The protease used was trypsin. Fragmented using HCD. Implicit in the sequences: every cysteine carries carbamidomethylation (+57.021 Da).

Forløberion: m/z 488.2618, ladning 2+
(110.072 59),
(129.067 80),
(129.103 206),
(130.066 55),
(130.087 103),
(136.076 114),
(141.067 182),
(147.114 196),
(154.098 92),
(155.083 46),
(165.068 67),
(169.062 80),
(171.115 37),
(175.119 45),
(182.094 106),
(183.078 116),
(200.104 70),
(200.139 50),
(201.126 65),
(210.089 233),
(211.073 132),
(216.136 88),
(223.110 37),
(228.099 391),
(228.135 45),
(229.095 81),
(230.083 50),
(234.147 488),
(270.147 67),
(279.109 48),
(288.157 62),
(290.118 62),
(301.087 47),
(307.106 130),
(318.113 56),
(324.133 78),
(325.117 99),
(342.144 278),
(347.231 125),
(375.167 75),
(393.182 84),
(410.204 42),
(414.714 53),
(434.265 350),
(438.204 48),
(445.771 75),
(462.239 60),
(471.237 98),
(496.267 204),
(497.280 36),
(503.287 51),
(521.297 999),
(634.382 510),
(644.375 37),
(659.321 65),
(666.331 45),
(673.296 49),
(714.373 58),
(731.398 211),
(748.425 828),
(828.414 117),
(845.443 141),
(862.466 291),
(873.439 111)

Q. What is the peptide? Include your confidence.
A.
* (ac)-ANNLSSLSK (very high, 99%)

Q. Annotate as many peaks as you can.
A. 129.10 y1-H2O, 130.09 y1-NH3, 147.11 y1, 200.10 a2, 200.14 internal NL-CO, 201.13 internal LS, 210.09 b2-H2O, 211.07 b2-NH3, 216.14 y2-H2O, 228.10 b2, 228.14 internal NL, 229.10 internal NN, 234.15 y2, 270.15 internal LSS-H2O, 288.16 internal LSS, 324.13 b3-H2O, 325.12 b3-NH3, 342.14 b3, 347.23 y3, 434.27 y4, 438.20 b4-NH3, 503.29 y5-H2O, 521.30 y5, 634.38 y6, 731.40 y7-NH3, 748.43 y7, 845.44 y8-NH3, 862.47 y8

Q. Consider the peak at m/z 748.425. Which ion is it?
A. m/z 748.425 is y7: the last 7 residues (NLSSLSK), charge 1+.

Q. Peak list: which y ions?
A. y1, y2, y3, y4, y5, y6, y7 and y8.

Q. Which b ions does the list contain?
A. b2 and b3.